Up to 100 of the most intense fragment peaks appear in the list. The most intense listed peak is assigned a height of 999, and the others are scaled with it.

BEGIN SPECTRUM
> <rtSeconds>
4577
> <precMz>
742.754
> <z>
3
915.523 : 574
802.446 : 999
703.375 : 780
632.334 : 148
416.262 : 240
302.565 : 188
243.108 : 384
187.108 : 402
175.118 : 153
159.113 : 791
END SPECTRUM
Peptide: SVNQLKDGKLDILVATDVAAR
Probability: 0.90
Modified residues: none
Elemental formula: C96H168N28O32
Calculated mass: 2225.2379 Da
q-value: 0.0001
Assigned peaks:
175.118	y1 +R
416.262	y4 +VAA
632.334	y6 +TD
703.375	y7 +A
802.446	y8 +V
915.523	y9 +L
187.108	b2 +SV
159.113	a2
243.108	int(NQ)

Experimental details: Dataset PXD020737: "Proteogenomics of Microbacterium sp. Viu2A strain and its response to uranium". Sample source (organism): Microbacterium sp. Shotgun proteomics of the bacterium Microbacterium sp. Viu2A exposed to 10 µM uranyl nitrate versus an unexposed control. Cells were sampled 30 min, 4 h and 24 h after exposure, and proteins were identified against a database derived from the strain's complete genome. Protein digestion was performed with trypsin. Measurements were performed with Q Exactive HF as the instrument.